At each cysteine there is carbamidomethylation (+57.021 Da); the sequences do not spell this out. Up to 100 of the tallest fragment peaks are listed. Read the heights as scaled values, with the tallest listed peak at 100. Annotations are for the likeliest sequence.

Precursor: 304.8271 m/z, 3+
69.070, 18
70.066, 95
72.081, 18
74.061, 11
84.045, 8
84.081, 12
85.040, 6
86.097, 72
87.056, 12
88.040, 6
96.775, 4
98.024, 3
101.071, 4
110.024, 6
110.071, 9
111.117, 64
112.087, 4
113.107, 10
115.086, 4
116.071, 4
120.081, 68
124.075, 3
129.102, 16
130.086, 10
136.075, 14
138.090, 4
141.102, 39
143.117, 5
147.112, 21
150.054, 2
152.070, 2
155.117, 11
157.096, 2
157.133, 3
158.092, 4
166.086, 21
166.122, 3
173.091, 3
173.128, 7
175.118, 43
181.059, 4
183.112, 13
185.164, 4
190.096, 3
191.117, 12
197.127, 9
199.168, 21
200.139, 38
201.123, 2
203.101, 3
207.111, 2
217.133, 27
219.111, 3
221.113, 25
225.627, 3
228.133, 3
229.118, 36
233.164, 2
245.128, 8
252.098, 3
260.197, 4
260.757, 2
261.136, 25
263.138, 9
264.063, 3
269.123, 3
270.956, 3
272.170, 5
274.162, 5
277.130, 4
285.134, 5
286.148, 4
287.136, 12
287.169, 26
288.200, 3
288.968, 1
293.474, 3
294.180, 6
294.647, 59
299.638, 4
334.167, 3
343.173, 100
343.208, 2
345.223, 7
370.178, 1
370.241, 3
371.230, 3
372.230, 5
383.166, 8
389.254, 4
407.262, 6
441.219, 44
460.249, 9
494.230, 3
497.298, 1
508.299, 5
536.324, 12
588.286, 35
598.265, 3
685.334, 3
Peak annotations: y1 +R at 175.118, y3 +HE at 441.219, y3 2+ at 221.113, y4 +F at 588.286, y4 2+ at 294.647, y5 +P at 685.334, y5 2+ at 343.173, y5 3+ at 229.118, b2 +NL at 228.133, y1-NH3 at 158.092, y2-H2O at 286.148, y2-NH3 at 287.136, y5-H2O 2+ at 334.167, a1 at 87.056, a2 at 200.139, internal PF-CO at 217.133, internal PF at 245.128, internal FH at 285.134, imm(P) at 70.066, imm(E-H2O) at 84.045, imm(L/I) at 86.097, imm(H) at 110.071, imm(R-NH3) at 112.087, imm(F) at 120.081
Proposed peptides:
1. NLPFHER | very likely
Molecular formula: C41H61N13O11
Error: -2.1 ppm
Intensity explained: 55%
Bonds covered: 4 of 6
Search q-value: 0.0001
Precursor neutral mass: 911.459 Da

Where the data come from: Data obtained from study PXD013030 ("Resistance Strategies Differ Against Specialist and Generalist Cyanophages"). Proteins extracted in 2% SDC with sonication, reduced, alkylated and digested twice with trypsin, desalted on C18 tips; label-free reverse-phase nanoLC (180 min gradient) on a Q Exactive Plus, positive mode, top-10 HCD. Sample details: organism: Synechococcus; treatment: cyanophage infection. Digestion was done with trypsin. Frag. method: HCD.